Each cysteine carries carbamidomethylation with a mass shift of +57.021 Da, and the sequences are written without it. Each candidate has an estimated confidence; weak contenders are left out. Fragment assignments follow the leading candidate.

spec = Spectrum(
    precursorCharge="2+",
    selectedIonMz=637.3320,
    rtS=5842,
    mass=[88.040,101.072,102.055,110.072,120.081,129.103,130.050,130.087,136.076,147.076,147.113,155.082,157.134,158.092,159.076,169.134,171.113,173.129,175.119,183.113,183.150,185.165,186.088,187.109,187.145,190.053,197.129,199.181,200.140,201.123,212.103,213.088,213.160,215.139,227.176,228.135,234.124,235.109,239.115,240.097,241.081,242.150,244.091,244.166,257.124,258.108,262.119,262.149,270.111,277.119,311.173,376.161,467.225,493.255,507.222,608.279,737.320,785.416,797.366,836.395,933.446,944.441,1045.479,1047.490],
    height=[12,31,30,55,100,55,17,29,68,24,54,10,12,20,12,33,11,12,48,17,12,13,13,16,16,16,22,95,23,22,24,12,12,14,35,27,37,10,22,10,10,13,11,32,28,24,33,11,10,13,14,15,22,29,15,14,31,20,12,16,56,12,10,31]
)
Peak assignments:
imm F: 120.081
a(2)+: 199.181
y(8)+: 933.446
y(1)+: 175.119
b(2)+: 227.176
y(6)+: 737.320
y(9)+: 1047.490
imm E: 102.055
y(4)+: 493.255
y(8)++: 467.225
y(1)-NH3+: 158.092
y(7)+: 836.395
y(5)+: 608.279
internal NPV: 311.173
imm D: 88.040
Possible peptides:
  LINPVEDNFGR | 99%
Chemical formula: C56H88N16O18; Theoretical neutral mass: 1272.6463 Da; Precursor error: +2.5 ppm; Intensity explained: 35%; Bond coverage: 7 of 10; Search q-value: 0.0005; Protein match: Peroxidase mlt-7 (mlt-7, Q23490); Residues: 144-154; Observed mass: 1272.649 Da; Residues the ladder does not order: N8-G10

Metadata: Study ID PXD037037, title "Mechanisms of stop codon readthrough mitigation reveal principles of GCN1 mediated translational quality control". Organisms in this study: Caenorhabditis elegans and Homo sapiens. Digested with trypsin. The spectra come from Q Exactive HF, and fragmentation was by HCD.